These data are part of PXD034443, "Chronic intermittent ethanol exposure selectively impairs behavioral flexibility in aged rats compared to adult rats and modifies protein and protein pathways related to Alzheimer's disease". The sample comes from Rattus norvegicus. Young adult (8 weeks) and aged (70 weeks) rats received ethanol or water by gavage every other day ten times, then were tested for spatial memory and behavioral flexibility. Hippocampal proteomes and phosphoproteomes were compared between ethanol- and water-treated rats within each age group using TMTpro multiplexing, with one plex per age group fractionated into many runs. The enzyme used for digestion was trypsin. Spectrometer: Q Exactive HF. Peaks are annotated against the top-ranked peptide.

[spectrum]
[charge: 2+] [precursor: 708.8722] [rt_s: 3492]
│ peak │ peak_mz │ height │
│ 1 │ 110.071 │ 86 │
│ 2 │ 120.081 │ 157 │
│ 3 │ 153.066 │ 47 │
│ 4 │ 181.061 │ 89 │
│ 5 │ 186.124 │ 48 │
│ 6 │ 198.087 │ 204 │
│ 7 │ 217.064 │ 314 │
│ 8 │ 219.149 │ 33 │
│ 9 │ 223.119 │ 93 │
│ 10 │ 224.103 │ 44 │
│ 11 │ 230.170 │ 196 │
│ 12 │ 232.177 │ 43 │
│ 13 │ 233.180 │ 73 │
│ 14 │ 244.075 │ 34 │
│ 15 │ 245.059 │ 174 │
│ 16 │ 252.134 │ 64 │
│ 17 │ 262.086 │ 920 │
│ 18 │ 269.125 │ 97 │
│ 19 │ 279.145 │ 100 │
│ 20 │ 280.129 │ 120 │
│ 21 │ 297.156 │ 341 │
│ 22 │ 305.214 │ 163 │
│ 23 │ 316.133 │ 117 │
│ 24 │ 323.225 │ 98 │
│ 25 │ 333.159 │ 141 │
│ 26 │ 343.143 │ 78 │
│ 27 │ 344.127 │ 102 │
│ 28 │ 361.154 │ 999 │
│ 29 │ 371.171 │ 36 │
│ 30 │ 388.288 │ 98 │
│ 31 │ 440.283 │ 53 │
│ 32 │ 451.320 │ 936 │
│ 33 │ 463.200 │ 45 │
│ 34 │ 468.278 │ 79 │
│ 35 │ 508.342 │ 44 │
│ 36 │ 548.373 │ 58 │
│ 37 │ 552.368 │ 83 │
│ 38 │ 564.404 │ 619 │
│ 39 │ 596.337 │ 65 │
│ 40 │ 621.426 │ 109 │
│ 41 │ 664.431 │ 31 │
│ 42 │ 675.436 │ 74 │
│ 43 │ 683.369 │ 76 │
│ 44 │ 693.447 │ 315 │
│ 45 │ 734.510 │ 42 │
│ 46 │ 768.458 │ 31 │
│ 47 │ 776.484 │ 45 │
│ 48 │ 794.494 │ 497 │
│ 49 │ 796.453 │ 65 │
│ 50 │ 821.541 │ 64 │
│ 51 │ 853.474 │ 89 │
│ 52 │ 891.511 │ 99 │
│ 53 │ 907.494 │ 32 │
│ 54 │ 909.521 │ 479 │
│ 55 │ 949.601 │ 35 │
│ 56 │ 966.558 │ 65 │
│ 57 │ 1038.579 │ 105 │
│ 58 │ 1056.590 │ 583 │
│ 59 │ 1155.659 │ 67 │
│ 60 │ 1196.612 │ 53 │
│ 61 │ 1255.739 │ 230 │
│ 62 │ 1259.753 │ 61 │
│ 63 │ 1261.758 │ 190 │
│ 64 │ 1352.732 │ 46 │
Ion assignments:
* 451.320 = y1 +K(tmtpro)
* 564.404 = y2 +L
* 693.447 = y3 +E
* 794.494 = y4 +T
* 909.521 = y5 +D
* 1056.590 = y6 +F
* 1155.659 = y7 +V
* 262.086 = b2 +M(ox)N
* 361.154 = b3 +V
* 675.436 = y3-H2O
* 776.484 = y4-H2O
* 891.511 = y5-H2O
* 1038.579 = y6-H2O
* 198.087 = b2-CH4SO
* 244.075 = b2-H2O
* 245.059 = b2-NH3
* 297.156 = b3-CH4SO
* 343.143 = b3-H2O
* 344.127 = b3-NH3
* 333.159 = a3
* 120.081 = immonium F
* 305.214 = cleaved tag
First choice: M(ox)NVFDTELK(tmtpro)
Conf.: firm
Modifications: oxidation on M1 and a TMTpro tag on K9 | Formula: C56[13C]7H102N12[15N]2O20S | Calculated mass: 1415.7291 Da | Error: +0.5 ppm | Explained intensity: 67% | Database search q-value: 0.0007 | Neutral mass: 1415.730 Da | Order taken from the database: M1-N2